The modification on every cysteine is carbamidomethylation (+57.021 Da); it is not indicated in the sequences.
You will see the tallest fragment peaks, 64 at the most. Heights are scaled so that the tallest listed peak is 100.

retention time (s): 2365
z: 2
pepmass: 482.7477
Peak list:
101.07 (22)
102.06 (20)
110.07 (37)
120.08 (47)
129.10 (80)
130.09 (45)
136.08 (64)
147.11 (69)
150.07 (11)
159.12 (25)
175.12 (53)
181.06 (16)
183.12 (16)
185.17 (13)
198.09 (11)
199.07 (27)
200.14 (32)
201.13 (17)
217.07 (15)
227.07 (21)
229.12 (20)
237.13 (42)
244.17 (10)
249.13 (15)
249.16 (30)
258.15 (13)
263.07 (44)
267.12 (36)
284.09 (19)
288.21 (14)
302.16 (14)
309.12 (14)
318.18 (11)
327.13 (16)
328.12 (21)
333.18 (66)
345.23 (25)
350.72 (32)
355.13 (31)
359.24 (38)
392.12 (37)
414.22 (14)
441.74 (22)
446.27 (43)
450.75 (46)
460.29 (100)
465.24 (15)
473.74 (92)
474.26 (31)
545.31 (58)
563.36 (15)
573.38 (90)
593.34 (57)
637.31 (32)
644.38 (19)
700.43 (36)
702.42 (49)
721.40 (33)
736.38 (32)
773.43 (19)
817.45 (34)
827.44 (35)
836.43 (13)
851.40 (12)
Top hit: M(+15.99)DELTALR [99%]
Mods: oxidation on M1; Molecular formula: C39H69N11O15S; Calculated monoisotopic mass: 963.4695 Da; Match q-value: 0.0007; Organism: Carnobacterium maltaromaticum; Residues whose order the peaks leave open: none
Ion assignments: E immonium 102.06, y1 175.12, b2-64 199.07, b2 263.07, y2 288.21, b3-64 328.12, y3 359.24, b3 392.12, prec-64^2+ 450.75, y4 460.29, prec-18^2+ 473.74, y5 573.38, y6 702.42, y7 817.45

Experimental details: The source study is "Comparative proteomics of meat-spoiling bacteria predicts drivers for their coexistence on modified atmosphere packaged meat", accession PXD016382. Conditions of this sample: material: bacterial cells; medium: meat simulation medium; time: exponential growth phase. Digestion enzyme: trypsin. Recorded with HCD fragmentation (instrument: Q Exactive HF-X).